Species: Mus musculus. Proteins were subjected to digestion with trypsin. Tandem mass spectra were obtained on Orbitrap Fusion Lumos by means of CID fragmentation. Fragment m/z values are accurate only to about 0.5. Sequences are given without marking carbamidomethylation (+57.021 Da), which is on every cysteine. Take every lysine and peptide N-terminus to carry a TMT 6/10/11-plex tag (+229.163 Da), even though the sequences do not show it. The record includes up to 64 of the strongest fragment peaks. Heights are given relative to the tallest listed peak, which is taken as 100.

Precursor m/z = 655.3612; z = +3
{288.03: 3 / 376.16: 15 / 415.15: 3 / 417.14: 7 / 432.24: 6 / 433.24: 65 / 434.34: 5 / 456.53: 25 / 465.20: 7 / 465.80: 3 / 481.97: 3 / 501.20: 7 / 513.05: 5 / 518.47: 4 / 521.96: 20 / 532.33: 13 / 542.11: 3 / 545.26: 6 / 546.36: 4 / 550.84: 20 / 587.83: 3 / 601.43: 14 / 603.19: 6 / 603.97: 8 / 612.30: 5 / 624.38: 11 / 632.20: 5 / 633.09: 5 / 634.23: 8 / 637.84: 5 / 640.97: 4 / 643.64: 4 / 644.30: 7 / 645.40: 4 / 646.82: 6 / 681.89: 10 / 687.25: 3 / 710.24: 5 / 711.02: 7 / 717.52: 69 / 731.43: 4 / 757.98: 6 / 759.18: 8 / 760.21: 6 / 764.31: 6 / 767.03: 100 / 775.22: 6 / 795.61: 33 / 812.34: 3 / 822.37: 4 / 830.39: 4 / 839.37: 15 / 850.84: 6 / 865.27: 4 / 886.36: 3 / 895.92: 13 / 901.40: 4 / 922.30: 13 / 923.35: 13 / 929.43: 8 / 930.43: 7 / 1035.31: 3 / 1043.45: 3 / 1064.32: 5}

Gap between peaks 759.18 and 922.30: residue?
Between the peaks lies a gap of 163.12, matching tyrosine (Y), for which the residue mass is 163.06.

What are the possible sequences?
* GLMTPTVLYDVQELR	99%

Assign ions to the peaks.
y2 (288.03) | y3 (417.14) | b7(2+) (465.20) | b8(2+) (521.96) | y4 (545.26) | b4 (632.20) | y5 (644.30) | y5 13C (645.40) | y12(2+) (717.52) | y6 (759.18) | b6-H2O (812.34) | y14(2+) or b13(2+) (839.37) | b14(2+) (895.92) | y7 (922.30) | b7 (929.43)